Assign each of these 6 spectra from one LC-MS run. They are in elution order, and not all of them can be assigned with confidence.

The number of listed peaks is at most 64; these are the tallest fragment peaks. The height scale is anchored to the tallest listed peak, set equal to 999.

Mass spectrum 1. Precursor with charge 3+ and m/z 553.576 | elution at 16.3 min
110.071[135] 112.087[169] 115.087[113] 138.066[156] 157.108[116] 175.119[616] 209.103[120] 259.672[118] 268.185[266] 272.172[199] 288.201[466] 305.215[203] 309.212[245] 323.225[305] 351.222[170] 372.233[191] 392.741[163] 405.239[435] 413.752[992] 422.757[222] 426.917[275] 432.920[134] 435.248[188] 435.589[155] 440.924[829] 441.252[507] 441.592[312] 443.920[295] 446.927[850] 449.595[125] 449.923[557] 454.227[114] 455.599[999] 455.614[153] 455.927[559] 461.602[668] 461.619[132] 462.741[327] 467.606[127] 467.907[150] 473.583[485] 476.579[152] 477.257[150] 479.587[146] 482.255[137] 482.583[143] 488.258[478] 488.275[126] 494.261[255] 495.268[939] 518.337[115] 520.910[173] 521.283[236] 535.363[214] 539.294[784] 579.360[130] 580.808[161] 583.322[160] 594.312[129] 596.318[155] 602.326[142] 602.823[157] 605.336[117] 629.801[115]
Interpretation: none found

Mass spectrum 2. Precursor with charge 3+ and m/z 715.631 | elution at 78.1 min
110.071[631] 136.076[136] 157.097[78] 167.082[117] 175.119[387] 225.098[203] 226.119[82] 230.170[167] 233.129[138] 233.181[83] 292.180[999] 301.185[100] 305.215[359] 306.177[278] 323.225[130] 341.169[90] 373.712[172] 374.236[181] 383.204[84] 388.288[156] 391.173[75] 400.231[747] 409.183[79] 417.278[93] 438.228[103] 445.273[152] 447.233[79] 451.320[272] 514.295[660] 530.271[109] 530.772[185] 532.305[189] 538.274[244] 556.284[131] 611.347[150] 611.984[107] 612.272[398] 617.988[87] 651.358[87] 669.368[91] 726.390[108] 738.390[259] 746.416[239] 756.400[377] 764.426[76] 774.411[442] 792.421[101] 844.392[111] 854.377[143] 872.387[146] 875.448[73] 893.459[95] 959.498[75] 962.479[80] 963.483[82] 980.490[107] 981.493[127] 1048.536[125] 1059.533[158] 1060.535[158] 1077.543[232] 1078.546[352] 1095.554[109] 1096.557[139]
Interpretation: (+304.21)-S(+79.97)AS(+79.97)PYPSHSLSS(+79.97)PQR
Confidence in the match: tentative
Not ruled out: (+304.21)-S(+79.97)ASPY(+79.97)PSHSLSS(+79.97)PQR (speculative); (+304.21)-S(+79.97)AS(+79.97)PYPSHSLS(+79.97)SPQR (speculative)
These differ only in where the modification sits.
Source protein: Zinc finger CCCH domain-containing protein 13 (ZC3H13, Q5T200)
Organism: Homo sapiens
Peak assignments under the best match: y1 175.12, y3 400.23, y7 854.38, y3-NH3 383.20, y5-H3PO4 556.28, y6-H3PO4 669.37, y7-H3PO4 756.40, y8-H3PO4 893.46, y8-H3PO4++ 447.23, y9-H3PO4 980.49, y10-H3PO4 1077.54, b2-H3PO4 445.27, b3-H3PO4 612.27, b5-H3PO4 872.39, int PSHS 409.18, imm. H 110.07, imm. Y 136.08, whole tag 305.22, y9-H3PO4 M+1 981.49

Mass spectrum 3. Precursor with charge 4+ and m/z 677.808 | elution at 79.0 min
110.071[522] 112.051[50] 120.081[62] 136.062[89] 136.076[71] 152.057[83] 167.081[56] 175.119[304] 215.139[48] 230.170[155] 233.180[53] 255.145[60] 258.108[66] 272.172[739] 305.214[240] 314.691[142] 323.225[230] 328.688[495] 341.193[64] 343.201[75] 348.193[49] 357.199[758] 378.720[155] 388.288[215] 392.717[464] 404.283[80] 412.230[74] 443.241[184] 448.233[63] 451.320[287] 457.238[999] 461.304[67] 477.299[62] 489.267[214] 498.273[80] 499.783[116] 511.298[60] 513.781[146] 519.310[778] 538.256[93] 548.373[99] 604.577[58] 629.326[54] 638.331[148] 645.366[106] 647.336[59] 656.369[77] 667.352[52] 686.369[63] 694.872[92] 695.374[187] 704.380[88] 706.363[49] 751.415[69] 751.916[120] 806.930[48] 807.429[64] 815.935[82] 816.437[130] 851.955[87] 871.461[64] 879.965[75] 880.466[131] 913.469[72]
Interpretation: (+304.21)-VDHGAEIITQS(+79.97)PGRSS(+79.97)VAS(+79.97)PR
Confidence in the match: speculative
Not ruled out: (+304.21)-VDHGAEIITQS(+79.97)PGRS(+79.97)SVAS(+79.97)PR (speculative); (+304.21)-VDHGAEIIT(+79.97)QS(+79.97)PGRSSVAS(+79.97)PR (speculative); (+304.21)-VDHGAEIIT(+79.97)QSPGRSS(+79.97)VAS(+79.97)PR (speculative)
These differ only in where the modification sits.
Source protein: Microtubule-associated protein 2 (MAP2, P11137)
Organism: Homo sapiens
Peak assignments under the best match: y1 175.12, y2 272.17, b1 404.28, b2 519.31, b3 656.37, b3++ 328.69, b4++ 357.20, b5++ 392.72, b6 913.47, b6++ 457.24, b7++ 513.78, y2-NH3 255.15, y3-H3PO4 341.19, y4-H3PO4 412.23, y5-H3PO4 511.30, y10-H3PO4++ 538.26, b4-H2O 695.37, b4-H2O++ 348.19, b6-H2O++ 448.23, int IT 215.14, int GAE 258.11, imm. H 110.07, whole tag 305.21

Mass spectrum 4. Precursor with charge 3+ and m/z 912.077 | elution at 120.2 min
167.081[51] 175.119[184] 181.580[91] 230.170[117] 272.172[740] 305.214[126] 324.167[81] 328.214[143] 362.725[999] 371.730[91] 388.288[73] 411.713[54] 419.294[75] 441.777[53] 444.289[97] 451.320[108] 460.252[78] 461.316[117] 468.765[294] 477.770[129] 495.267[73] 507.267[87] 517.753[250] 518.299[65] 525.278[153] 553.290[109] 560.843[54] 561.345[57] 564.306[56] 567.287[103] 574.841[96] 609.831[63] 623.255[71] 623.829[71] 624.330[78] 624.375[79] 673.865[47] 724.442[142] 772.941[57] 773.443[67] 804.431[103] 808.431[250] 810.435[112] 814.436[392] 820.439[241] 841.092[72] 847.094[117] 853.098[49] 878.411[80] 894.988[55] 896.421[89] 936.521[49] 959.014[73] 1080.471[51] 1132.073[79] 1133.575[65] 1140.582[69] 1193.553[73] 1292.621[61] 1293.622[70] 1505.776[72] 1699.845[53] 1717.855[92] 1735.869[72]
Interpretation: (+304.21)-RPPS(+79.97)PDVIVLS(+79.97)DNEQPSS(+79.97)PR
Confidence in the match: good
Not ruled out: (+304.21)-RPPS(+79.97)PDVIVLS(+79.97)DNEQPS(+79.97)SPR (speculative)
These differ only in where the modification sits.
Source protein: Transcriptional repressor p66-alpha (GATAD2A, Q86YP4)
Organism: Homo sapiens
Stretches of unproven order: P5-D6, V9-Q15, P16-S18
Peak assignments under the best match: y1 175.12, y2 272.17, y5 623.26, b1 461.32, b3++ 328.21, b4++ 411.71, b6++ 517.75, b7 1133.58, b7++ 567.29, b8++ 623.83, y5-H3PO4 525.28, y8-H3PO4 896.42, b4-H3PO4 724.44, b4-H3PO4++ 362.73, b6-H3PO4 936.52, b6-H3PO4++ 468.77, b7-H3PO4++ 518.30, b8-H3PO4++ 574.84, b9-H3PO4++ 624.38, whole tag 305.21, b8++ M+1 624.33

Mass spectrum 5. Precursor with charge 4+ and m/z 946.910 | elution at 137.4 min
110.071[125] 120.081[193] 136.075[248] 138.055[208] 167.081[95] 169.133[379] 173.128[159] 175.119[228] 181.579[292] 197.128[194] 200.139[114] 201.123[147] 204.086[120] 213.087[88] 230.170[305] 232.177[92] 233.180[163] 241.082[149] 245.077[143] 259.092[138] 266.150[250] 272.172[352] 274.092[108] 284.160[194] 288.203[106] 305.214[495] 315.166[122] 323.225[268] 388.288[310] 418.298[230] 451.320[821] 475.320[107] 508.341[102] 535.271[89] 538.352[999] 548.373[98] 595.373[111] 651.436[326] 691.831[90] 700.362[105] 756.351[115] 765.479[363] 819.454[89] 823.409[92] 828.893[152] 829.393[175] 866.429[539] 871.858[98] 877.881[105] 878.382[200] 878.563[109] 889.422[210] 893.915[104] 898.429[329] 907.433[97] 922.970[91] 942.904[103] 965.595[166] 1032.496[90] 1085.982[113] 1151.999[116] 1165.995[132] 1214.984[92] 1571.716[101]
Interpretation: (+304.21)-NVRS(+79.97)DIS(+79.97)DQEEDEES(+79.97)EGC(+57.02)PVSINLSK(+304.21)
Confidence in the match: fair
Peak assignments: y1 451.32, y2 538.35, y3 651.44, y4 765.48, y5 878.56, y6 965.60, b6++ 535.27, y12-NH3++ 829.39, y13-NH3++ 893.92, b4-H2O 823.41, b12-H3PO4++ 877.88, int PVS-H2O 266.15, int PVS 284.16, int SIN 315.17, whole tag 305.21, b12-H3PO4++ M+1 878.38

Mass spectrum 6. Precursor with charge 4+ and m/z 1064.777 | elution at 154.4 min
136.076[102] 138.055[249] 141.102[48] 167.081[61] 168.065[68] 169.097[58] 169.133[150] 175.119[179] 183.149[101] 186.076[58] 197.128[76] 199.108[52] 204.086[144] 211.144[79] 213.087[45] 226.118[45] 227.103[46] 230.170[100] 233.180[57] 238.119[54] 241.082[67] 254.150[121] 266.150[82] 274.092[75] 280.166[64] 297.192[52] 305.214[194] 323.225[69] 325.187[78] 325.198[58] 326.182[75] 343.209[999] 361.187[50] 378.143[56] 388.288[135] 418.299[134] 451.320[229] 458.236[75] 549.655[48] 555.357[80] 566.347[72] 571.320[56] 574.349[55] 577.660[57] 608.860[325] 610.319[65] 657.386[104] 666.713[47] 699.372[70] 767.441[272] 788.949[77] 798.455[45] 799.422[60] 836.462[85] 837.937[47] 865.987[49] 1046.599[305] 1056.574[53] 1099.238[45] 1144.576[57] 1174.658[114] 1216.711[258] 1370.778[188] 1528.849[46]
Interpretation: (+304.21)-IHC(+57.02)K(+304.21)S(+79.97)PPPS(+79.97)PGPLGYSSVGTPVGAPLS(+79.97)PVLDPAR
Confidence in the match: fair
Peak assignments: y1 175.12, y3 343.21, y4 458.24, y5 571.32, y7 767.44, y10 1144.58, b1 418.30, b2 555.36, b4++ 574.35, y3-H2O 325.20, y3-NH3 326.18, y8-H3PO4 836.46, y10-H3PO4 1046.60, y12-H3PO4 1174.66, y14-H3PO4 1370.78, y16-H3PO4 1528.85, b5-H3PO4 1216.71, b5-H3PO4++ 608.86, b6-H3PO4++ 657.39, b9-H3PO4++ 837.94, int AP-CO 141.10, int AP 169.10, int PV-CO 169.13, int PL-CO 183.15, int PV 197.13, int TP 199.11, int PL 211.14, int DP 213.09, int GAP 226.12, int PVG 254.15, int GPLG 325.19, int PLS(+79.97) 378.14, imm. Y 136.08, whole tag 305.21

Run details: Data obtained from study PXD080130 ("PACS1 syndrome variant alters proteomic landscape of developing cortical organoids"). Derived from Homo sapiens. The sample: material: cortical organoids. The peptides result from digestion with trypsin. Fragmentation: HCD; instrument: Orbitrap Fusion Lumos.